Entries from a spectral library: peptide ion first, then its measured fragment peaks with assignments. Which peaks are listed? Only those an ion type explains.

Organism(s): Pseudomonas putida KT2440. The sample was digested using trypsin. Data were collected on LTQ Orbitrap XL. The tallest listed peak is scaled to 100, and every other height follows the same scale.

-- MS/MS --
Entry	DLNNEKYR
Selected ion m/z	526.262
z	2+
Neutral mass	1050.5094
m/e  I (%)  Ion
84.081  9  immonium K-NH3
86.097  22  immonium L/I
87.056  3  immonium N
175.119  19  y1
201.123  100  a2
229.116  17  b2
338.182  14  y2
403.693  6  y6-NH3^2
412.207  26  y6^2
466.276  10  y3
468.746  16  y7^2
517.256  20  parent-H2O^2
595.316  3  y4
709.364  15  y5
806.376  15  y6-NH3
823.401  35  y6
Probability correct: 0.99